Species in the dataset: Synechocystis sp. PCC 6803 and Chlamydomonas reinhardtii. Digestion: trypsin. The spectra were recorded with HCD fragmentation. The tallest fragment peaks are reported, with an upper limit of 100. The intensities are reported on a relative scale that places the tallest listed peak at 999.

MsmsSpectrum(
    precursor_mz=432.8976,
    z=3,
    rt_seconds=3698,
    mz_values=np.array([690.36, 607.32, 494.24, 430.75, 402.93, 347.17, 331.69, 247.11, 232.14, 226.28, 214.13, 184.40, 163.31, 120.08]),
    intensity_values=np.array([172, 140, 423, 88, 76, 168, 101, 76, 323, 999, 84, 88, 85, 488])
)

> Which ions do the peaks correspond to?
232.14 is y2 +GR, 347.17 is y3 +D, 494.24 is y4 +F, 607.32 is y5 +I, 247.11 is b2 +M[+15.9949]V, 690.36 is b6, 214.13 is y2-18, 120.08 is immonium F

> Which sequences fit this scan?
M[+15.9949]VKPAFIFDGR
Probability correct: 99%

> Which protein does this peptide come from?
UDP-glucose 6-dehydrogenase (CHLRE_06g278185v5, A8J914, Chlamydomonas reinhardtii), residues 437 to 447 (other genes whose proteins hold it: 1).

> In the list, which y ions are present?
y2, y3, y4 and y5.